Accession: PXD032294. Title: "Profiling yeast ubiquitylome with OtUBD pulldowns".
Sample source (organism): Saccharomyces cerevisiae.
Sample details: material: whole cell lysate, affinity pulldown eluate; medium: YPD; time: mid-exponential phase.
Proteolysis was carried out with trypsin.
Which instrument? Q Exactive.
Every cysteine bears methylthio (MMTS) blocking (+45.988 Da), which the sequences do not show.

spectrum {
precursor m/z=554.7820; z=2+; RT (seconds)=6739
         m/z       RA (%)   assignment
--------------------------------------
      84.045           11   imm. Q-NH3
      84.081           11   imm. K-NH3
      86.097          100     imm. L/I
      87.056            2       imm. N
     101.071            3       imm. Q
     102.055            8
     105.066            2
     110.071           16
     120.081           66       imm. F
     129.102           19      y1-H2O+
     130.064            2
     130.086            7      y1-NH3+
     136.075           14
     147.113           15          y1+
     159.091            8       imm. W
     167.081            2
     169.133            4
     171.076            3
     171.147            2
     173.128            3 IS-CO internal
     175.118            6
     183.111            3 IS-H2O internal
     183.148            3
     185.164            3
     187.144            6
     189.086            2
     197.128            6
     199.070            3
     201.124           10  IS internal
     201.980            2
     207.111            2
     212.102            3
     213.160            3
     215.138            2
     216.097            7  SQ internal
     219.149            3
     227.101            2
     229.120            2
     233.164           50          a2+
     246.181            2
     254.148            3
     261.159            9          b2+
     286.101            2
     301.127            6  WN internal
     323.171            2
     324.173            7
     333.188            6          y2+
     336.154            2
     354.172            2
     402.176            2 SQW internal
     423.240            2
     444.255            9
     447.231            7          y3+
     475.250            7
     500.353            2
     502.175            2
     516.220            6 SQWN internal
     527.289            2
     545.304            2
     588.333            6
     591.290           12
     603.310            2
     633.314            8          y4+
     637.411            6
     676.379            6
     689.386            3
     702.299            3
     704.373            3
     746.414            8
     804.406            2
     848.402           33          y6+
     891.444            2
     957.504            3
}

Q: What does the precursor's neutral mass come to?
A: 1107.549 Da [(m/z − 1.00728) × 2].

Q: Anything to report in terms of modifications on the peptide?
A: Modifications to report: none.

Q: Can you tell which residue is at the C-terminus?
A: Lysine (K)

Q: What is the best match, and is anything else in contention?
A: FISQWNWK
Posterior probability: 0.95
Other contenders: none in contention